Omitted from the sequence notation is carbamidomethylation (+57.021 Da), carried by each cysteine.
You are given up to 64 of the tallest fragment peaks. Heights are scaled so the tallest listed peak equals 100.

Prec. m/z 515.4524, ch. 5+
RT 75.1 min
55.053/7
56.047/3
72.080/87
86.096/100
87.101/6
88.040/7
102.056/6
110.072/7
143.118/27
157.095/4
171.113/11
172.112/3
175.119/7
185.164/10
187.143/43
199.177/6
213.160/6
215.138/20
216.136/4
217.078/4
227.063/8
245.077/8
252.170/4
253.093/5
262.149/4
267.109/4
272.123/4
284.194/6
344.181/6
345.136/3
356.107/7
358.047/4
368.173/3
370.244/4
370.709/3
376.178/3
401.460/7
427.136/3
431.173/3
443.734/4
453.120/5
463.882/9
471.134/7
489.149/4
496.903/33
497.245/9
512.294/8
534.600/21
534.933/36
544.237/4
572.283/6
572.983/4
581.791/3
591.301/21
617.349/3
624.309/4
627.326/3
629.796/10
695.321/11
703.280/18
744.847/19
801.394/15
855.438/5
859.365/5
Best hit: TLEDEDVGIIVMHEHDLDHLSR
Certainty: 99%
Mods: none
Molecular formula: C109H173N31O39S
Mass error: +1.1 ppm
Explained intensity: 84%
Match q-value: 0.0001
Protein match: A-type ATP synthase subunit F (atpF, I3R1D0)
Residues: 44-65
Observed mass: 2572.226 Da
Order taken from the database: T1-L2, D4-D6, H13-H15, H19-L20
Peak labels:
55.053/7 (?)
56.047/3 (?)
72.080/87 (imm V)
86.096/100 (imm L/I)
87.101/6 (imm L/I+i)
88.040/7 (imm D)
102.056/6 (imm E)
110.072/7 (imm H)
143.118/27 (int GI-CO)
157.095/4 (int VG)
171.113/11 (int GI)
172.112/3 (?)
175.119/7 (y1)
185.164/10 (int IV-CO)
187.143/43 (a2)
199.177/6 (?)
213.160/6 (int IV)
215.138/20 (b2)
216.136/4 (?)
217.078/4 (?)
227.063/8 (?)
245.077/8 (int ED)
252.170/4 (?)
253.093/5 (int HD)
262.149/4 (y2)
267.109/4 (int HE)
272.123/4 (int DVG)
284.194/6 (int GII)
344.181/6 (b3)
345.136/3 (?)
356.107/7 (?)
358.047/4 (?)
368.173/3 (int VMH)
370.244/4 (?)
370.709/3 (y6(2+))
376.178/3 (?)
401.460/7 (?)
427.136/3 (?)
431.173/3 (?)
443.734/4 (?)
453.120/5 (?)
463.882/9 (y11(3+))
471.134/7 (?)
489.149/4 (int EDED)
496.903/33 (y12(3+))
497.245/9 (?)
512.294/8 (y4)
534.600/21 (y13(3+))
534.933/36 (y13(3+)+i)
544.237/4 (?)
572.283/6 (y14(3+))
572.983/4 (?)
581.791/3 (?)
591.301/21 (y15(3+))
617.349/3 (?)
624.309/4 (?)
627.326/3 (y5)
629.796/10 (y10(2+))
695.321/11 (y11(2+))
703.280/18 (b6)
744.847/19 (y12(2+))
801.394/15 (y13(2+))
855.438/5 (y7)
859.365/5 (b8)

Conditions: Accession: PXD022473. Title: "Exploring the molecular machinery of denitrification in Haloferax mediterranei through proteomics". The biological material was derived from Haloferax mediterranei ATCC 33500. Sample conditions: strain: R-4 (ATCC 33500); material: membrane fraction (detergent micelles); genotype: wild type; treatment: anaerobic with 50 mM nitrate (denitrifying); time: 6 days anaerobic incubation; medium: 20% salt water with 0.5% yeast extract; extract: Triton X-100 solubilised membrane proteins; method: reversed-phase peptide LC, positive ESI QTOF, Auto MS/MS. The proteins were cleaved with trypsin. Acquired with CID fragmentation.